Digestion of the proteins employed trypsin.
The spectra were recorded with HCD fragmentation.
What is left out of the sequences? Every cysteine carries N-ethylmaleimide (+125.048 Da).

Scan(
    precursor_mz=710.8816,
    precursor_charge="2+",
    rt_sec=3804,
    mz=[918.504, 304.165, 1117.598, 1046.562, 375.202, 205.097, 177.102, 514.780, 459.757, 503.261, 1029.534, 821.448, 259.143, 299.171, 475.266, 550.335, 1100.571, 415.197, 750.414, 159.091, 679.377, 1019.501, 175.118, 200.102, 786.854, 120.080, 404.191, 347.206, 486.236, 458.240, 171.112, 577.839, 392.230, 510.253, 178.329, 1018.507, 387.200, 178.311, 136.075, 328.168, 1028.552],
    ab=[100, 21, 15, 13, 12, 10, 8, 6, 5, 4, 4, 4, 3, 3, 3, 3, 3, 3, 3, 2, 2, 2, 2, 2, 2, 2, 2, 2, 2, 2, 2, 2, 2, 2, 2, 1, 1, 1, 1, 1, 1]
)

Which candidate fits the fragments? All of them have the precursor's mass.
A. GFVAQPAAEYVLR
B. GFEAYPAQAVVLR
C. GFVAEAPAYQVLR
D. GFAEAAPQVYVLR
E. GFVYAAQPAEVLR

Final answer: A, GFVAQPAAEYVLR.

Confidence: firm, 99%
Ions assigned: 175.118 -> y1, 550.335 -> y4, 679.377 -> y5, 750.414 -> y6, 821.448 -> y7, 918.504 -> y8, 459.757 -> y8 2+, 1046.562 -> y9, 1117.598 -> y10, 205.097 -> b2, 304.165 -> b3, 375.202 -> b4, 503.261 -> b5, 1028.552 -> y9-H2O, 1029.534 -> y9-NH3, 514.780 -> y9-H2O 2+, 1100.571 -> y10-NH3, 486.236 -> b5-NH3, 177.102 -> a2, 347.206 -> a4, 475.266 -> a5, 171.112 -> internal VA, 200.102 -> internal AQ, 299.171 -> internal VAQ, 120.080 -> immonium F, 136.075 -> immonium Y